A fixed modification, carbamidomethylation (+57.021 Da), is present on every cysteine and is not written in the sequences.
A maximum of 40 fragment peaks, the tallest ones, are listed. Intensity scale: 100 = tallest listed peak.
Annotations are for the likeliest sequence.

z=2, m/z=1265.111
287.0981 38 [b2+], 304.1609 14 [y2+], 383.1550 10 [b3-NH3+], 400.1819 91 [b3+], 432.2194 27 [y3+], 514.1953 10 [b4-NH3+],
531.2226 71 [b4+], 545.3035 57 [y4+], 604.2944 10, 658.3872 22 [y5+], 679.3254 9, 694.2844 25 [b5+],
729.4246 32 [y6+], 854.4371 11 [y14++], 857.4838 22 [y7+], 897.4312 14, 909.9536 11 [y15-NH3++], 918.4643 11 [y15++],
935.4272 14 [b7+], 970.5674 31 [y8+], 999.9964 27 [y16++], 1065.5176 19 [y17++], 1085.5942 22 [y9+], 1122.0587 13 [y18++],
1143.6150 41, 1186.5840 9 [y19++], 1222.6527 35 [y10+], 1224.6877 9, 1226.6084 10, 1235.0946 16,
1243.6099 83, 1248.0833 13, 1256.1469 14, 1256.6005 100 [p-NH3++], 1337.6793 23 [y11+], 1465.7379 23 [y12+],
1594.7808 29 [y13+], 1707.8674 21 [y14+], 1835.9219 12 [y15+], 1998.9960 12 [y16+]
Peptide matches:
- [+43.0058]-NELMYQLEQDHDLQAILQER	99%
PTMs: carbamylation on the N-terminus; Chemical formula: C107H169N31O38S; Backbone bonds with an ion: 18 of 19; Organism: Homo sapiens; Order not fixed by the main ion series: E19-R20

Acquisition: Biological source: Homo sapiens. Conditions of this sample: strain: BT-474; material: cultured breast cancer cells; extract: full proteome, hydrophilic strong anion exchange fractionation; fraction: 24. Proteolytic enzyme: trypsin. Acquired with HCD fragmentation.